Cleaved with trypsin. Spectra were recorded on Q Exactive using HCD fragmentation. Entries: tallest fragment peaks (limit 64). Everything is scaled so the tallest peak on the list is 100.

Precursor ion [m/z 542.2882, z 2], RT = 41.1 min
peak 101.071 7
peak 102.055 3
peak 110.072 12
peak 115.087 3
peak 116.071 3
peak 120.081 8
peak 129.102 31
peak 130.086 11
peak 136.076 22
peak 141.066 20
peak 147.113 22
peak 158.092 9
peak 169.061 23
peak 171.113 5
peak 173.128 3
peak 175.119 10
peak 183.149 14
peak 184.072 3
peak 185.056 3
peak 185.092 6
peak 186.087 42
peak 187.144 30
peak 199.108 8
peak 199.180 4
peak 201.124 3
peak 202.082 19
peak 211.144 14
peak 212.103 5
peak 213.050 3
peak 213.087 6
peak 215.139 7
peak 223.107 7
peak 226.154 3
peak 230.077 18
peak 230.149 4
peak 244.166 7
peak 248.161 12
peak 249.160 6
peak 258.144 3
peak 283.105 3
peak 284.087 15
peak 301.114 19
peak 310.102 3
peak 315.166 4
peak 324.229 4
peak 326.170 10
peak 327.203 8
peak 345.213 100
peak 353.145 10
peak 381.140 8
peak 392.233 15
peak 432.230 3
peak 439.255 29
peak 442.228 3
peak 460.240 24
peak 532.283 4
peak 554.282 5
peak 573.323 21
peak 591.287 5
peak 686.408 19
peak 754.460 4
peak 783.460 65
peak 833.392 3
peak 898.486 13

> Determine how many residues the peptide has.
Peptide length = 10 residues.

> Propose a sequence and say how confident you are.
ANDPLLDPTK
Chance of being right: 0.99
Lower-ranked matches: none

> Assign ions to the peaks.
mz,ion
129.102,y1-H2O
130.086,y1-NH3
147.113,y1
158.092,a2
169.061,b2-NH3
171.113,int(PT-CO)
183.149,int(PL-CO)
185.092,int(DP-CO)
186.087,b2
199.108,int(PT)
202.082,int(ND-CO)
211.144,int(PL)
213.087,int(DP)
230.077,int(ND)
230.149,y2-H2O
248.161,y2
283.105,b3-H2O
284.087,b3-NH3
301.114,b3
324.229,int(PLL)
326.170,int(DPL)
327.203,y3-H2O
345.213,y3
381.140,b4-NH3
392.233,y7++
439.255,int(DPLL)
442.228,y4-H2O
460.240,y4
573.323,y5
686.408,y6
783.460,y7
898.486,y8

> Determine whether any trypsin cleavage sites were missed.
None present.

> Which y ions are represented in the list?
y1, y2, y3, y4, y5, y6, y7 and y8.

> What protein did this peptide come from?
Eukaryotic translation initiation factor 3 subunit G-1 (eIF3g1, Q9W4X7), residues 108 to 117.